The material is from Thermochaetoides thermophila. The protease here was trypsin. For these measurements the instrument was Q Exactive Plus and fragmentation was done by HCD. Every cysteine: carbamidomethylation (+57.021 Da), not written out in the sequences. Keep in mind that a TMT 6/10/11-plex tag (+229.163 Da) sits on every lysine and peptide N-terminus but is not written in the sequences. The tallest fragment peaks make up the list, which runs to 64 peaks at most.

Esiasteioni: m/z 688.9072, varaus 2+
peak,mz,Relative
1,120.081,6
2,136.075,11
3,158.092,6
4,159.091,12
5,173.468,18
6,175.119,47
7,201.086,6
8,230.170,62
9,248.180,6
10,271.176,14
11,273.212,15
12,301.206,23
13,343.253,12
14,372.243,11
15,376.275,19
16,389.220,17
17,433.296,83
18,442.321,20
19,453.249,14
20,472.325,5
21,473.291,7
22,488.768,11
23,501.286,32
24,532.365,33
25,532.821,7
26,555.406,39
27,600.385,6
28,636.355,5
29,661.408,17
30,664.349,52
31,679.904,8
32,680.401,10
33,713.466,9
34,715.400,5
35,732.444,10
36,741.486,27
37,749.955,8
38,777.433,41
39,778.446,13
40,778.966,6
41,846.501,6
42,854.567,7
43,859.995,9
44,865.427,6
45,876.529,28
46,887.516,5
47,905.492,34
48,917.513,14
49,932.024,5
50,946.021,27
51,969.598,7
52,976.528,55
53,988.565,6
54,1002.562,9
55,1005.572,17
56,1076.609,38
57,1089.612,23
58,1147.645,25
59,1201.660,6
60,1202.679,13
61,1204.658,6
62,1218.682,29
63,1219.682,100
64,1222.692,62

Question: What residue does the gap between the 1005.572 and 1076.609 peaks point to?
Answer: Delta = 71.037; match: alanine (A) (residue mass 71.037).

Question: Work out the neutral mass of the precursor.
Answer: Subtract 1.00728 from the m/z and multiply the result by 2: 1375.800 Da.

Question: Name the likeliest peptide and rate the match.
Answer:
- AAEYLQAILR, probability 99%

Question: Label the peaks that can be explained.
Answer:
m/z 136.08: imm. Y
m/z 158.09: y1-NH3
m/z 175.12: y1
m/z 230.17: whole tag
m/z 271.18: y2-NH3
m/z 273.21: a1
m/z 301.21: b1
m/z 372.24: b2
m/z 472.33: y4
m/z 473.29: a3
m/z 501.29: b3
m/z 600.39: y5
m/z 636.36: a4
m/z 664.35: b4
m/z 679.90: prec-H2O^2+
m/z 680.40: prec-NH3^2+
m/z 713.47: y6
m/z 777.43: b5
m/z 876.53: y7
m/z 905.49: b6
m/z 976.53: b7
m/z 1005.57: y8
m/z 1076.61: y9
m/z 1089.61: b8

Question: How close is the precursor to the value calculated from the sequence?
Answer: Theory gives m/z 688.9086; the error is then -2.0 ppm.